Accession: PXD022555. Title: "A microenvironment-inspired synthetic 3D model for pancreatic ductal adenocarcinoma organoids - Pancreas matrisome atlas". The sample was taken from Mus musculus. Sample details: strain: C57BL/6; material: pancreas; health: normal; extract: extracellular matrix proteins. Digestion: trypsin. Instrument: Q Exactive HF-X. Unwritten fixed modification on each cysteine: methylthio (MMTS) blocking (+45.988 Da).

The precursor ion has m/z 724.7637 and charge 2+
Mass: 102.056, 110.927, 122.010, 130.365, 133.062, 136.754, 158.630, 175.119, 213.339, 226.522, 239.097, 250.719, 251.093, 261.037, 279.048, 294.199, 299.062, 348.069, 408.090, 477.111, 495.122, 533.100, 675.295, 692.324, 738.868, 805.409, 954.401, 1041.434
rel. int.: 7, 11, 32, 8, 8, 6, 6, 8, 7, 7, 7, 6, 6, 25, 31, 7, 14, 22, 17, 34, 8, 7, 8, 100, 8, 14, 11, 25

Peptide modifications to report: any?
Yes, the peptide has acetylation on the N-terminus.

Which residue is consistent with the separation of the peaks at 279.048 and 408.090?
A residue mass of 129.043, that of glutamate (E), matches the observed gap of 129.042.

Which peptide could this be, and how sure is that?
[Acetyl]-SCESCLPALSCR (very high, 99%)

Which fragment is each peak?
102.056 is a1; 175.119 is y1; 261.037 is b2-H2O; 279.048 is b2; 408.090 is b3; 477.111 is b4-H2O; 495.122 is b4; 675.295 is y6-NH3; 692.324 is y6; 805.409 is y7; 954.401 is y8; 1041.434 is y9

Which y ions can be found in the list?
y1, y6, y7, y8 and y9.

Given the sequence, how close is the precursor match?
The expected m/z is 724.7621, making the error +2.2 ppm.

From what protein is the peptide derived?
Keratin, type I cuticular Ha4 (Krt34, Q9D646), residues 2 to 13.

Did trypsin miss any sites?
No, none.